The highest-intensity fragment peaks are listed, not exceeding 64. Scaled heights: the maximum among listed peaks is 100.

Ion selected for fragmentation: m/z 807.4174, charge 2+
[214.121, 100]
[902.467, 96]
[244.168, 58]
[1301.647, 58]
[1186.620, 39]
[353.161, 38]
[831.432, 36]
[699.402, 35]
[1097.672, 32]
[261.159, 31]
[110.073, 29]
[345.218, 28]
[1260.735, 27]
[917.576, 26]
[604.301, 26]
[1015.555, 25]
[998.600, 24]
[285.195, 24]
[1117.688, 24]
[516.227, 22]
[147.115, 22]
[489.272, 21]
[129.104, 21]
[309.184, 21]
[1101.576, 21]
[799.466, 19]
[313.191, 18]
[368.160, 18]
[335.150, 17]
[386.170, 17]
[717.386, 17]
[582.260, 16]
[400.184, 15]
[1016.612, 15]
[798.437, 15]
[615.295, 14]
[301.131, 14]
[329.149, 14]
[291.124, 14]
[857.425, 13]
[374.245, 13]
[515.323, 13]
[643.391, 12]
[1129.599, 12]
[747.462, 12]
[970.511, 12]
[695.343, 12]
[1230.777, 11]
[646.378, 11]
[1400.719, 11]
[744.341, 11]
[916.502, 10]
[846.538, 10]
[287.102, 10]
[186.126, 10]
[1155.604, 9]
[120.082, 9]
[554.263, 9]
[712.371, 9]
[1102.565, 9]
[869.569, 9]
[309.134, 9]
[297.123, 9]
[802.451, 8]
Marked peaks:
  147.115 y1
  261.159 y2
  374.245 y3
  489.272 y4
  604.301 y5
  717.386 y6
  831.432 y7
  902.467 y8
  1015.555 y9
  1129.599 y10
  1186.620 y11
  1301.647 y12
  1400.719 y13
  214.121 b3
  313.191 b4
  712.371 b8
  129.104 y1-H2O
  582.260 b7-NH3
  695.343 b8-NH3
  186.126 a3
  285.195 a4
  287.102 internal-DGN
  386.170 internal-VDGN
Best candidate: GGVVDGNIANLDDINK [99%]
Modified residues: none; Explained intensity: 47%; Cleavages seen: 13 of 15; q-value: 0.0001
Probable second peptide in the scan: NTHYVELIQGITPK (2+, m/z 806.95): y2 244.168, y3 345.218, b3 353.161, y5 515.323, b4 516.227, b5 615.295, b6 744.341, b7 857.425, b8 970.511, y9 998.600, y10 1097.672, y11 1260.735

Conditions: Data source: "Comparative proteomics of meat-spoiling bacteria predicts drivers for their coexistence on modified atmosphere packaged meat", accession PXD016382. Sample conditions: material: bacterial cells; medium: meat simulation medium; time: exponential growth phase. enzyme=trypsin. Acquisition details: instrument Q Exactive HF-X, fragmentation HCD.